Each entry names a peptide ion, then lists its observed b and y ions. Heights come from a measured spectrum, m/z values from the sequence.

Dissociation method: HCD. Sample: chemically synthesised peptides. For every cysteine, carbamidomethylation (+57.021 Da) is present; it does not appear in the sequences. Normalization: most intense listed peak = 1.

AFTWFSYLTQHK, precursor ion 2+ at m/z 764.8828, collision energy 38
147.113, 0.16 y1
219.113, 0.95 b2
284.172, 1.00 y2
320.160, 0.52 b3
412.230, 0.22 y3
506.240, 0.05 b4
512.267, 0.02 y8(2+)
513.278, 0.63 y4
626.362, 0.34 y5
789.425, 0.28 y6
876.457, 0.75 y7
1023.526, 0.64 y8
1209.605, 0.15 y9
1310.653, 0.07 y10

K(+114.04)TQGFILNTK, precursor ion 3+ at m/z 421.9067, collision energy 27
147.113, 0.20 y1
238.147, 0.02 y4(2+)
248.160, 0.16 y2
294.689, 0.06 y5(2+)
344.193, 0.11 b2
362.203, 0.32 y3
395.216, 0.02 b6(2+)
451.758, 0.04 b7(2+)
460.764, 0.04 y8(2+)
472.251, 0.08 b3
475.287, 1.00 y4
529.273, 0.29 b4
559.304, 0.02 b9(2+)
588.372, 0.68 y5
676.341, 0.39 b5
735.440, 0.11 y6
789.425, 0.08 b6
792.461, 0.32 y7

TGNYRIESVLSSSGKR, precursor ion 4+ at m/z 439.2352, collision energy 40
159.076, 0.15 b2
175.119, 0.53 y1
180.621, 0.02 y3(2+)
224.137, 0.08 y4(2+)
267.653, 0.08 y5(2+)
273.119, 0.03 b3
296.646, 0.02 b5(2+)
303.214, 0.05 y2
311.169, 0.10 y6(2+)
360.235, 0.19 y3
367.711, 0.05 y7(2+)
447.267, 0.30 y4
534.299, 0.46 y5
592.284, 0.03 b5
621.331, 1.00 y6
705.368, 0.04 b6
734.416, 0.30 y7
741.407, 0.02 y13(2+)
833.484, 0.03 y8
921.442, 0.07 b8
1020.511, 0.02 b9

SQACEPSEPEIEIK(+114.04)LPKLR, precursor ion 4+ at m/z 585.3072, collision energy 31
175.119, 0.04 y1
216.098, 0.19 b2
257.179, 0.02 y4(2+)
287.135, 0.09 b3
288.203, 0.02 y2
434.790, 0.05 y6(2+)
447.166, 0.06 b4
483.964, 1.00 y11(3+)
491.332, 0.13 y7(2+)
513.351, 0.25 y4
555.853, 0.15 y8(2+)
576.208, 0.23 b5
588.340, 0.07 y14(3+)
612.395, 0.32 y9(2+)
626.435, 0.12 y5
673.261, 0.02 b6
676.917, 0.17 y10(2+)
725.443, 0.93 y11(2+)
760.293, 0.05 b7
789.964, 0.04 y12(2+)
833.480, 0.03 y13(2+)
868.573, 0.13 y6
882.007, 0.17 y14(2+)
889.336, 0.08 b8
946.528, 0.03 y15(2+)
981.657, 0.08 y7
1110.699, 0.07 y8
1115.431, 0.02 b10
1223.783, 0.03 y9

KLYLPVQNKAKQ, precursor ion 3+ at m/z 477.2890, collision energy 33
147.076, 1.00 y1
242.186, 0.10 b2
275.171, 0.10 y2
294.677, 0.02 y5(2+)
308.197, 0.08 b5(2+)
346.208, 0.10 y3
358.706, 0.03 y6(2+)
405.250, 0.08 b3
456.767, 0.66 y8(2+)
474.303, 0.10 y4
513.309, 0.15 y9(2+)
518.334, 0.70 b4
588.346, 0.18 y5
594.840, 0.08 y10(2+)
615.386, 0.10 b5
651.382, 0.08 y11(2+)
714.455, 0.13 b6
716.405, 0.16 y6
815.473, 0.03 y7
912.526, 0.25 y8
1025.610, 0.02 y9

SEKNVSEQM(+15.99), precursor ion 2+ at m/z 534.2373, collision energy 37
166.053, 1.00 y1
217.082, 0.16 b2
294.112, 0.14 y2
459.220, 0.22 b4
558.288, 0.28 b5
774.363, 0.05 b7
851.393, 0.08 y7
902.421, 0.06 b8

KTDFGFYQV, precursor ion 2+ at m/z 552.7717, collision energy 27
118.086, 0.18 y1
230.150, 0.02 b2
246.145, 0.12 y2
345.177, 0.04 b3
348.671, 0.02 b6(2+)
409.208, 0.05 y3
430.203, 0.07 b7(2+)
492.245, 0.05 b4
494.232, 0.03 b8(2+)
549.267, 0.10 b5
696.335, 1.00 b6
859.398, 0.60 b7
987.457, 0.29 b8

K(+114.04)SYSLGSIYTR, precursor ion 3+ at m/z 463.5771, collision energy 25
175.119, 0.05 y1
220.119, 0.02 y3(2+)
276.167, 0.13 y2
276.661, 0.09 y4(2+)
320.177, 0.02 y5(2+)
330.177, 0.03 b2
347.182, 0.02 b5(2+)
419.209, 0.02 b7(2+)
439.230, 1.00 y3
493.241, 0.05 b3
552.314, 0.26 y4
580.273, 0.28 b4
639.346, 0.19 y5
693.357, 0.13 b5
696.367, 0.43 y6
750.378, 0.12 b6
809.452, 0.03 y7
837.410, 0.21 b7
950.494, 0.02 b8

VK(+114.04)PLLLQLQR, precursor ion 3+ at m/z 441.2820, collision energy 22
175.119, 0.05 y1
208.634, 0.04 y3(2+)
272.664, 0.08 y4(2+)
303.178, 0.17 y2
329.206, 0.18 y5(2+)
333.221, 0.07 b5(2+)
342.214, 0.06 b2
385.748, 0.01 y6(2+)
389.763, 0.13 b6(2+)
416.262, 0.63 y3
453.792, 0.05 b7(2+)
490.816, 0.10 y8(2+)
510.334, 0.01 b8(2+)
544.320, 1.00 y4
552.350, 0.32 b4
611.885, 0.01 y9(2+)
657.404, 0.26 y5
665.434, 0.94 b5
770.488, 0.02 y6
778.519, 0.15 b6
906.577, 0.04 b7

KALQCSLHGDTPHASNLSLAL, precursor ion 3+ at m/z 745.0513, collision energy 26
132.102, 0.41 y1
200.139, 0.03 b2
203.139, 0.79 y2
316.223, 0.06 y3
403.255, 0.03 y4
469.747, 0.15 b8(2+)
555.772, 0.03 b10(2+)
606.296, 0.03 b11(2+)
688.345, 0.03 b6
723.351, 0.21 b13(2+)
758.870, 0.21 b14(2+)
801.429, 0.09 b7
802.386, 0.12 b15(2+)
859.407, 0.24 b16(2+)
915.949, 0.53 b17(2+)
938.488, 0.06 b8
959.465, 1.00 b18(2+)
1016.007, 0.59 b19(2+)
1051.526, 0.47 b20(2+)
1053.026, 0.06 y20(2+)
1211.584, 0.09 b11

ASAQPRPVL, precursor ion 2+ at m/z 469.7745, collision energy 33
132.102, 0.06 y1
159.076, 0.13 b2
230.114, 0.02 b3
291.192, 0.02 y5(2+)
328.223, 0.04 y3
358.172, 0.01 b4
484.324, 0.02 y4
581.377, 1.00 y5
611.326, 0.02 b6
709.436, 0.14 y6
780.473, 0.18 y7
807.447, 0.02 b8
867.505, 0.05 y8

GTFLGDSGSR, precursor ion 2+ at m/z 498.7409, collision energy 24
159.076, 0.05 b2
306.145, 0.14 b3
319.172, 0.04 y3
346.172, 0.03 y7(2+)
406.204, 0.10 y4
419.229, 0.14 b4
419.706, 0.20 y8(2+)
476.250, 0.01 b5
521.231, 0.11 y5
578.253, 1.00 y6
691.337, 0.33 y7
838.405, 0.13 y8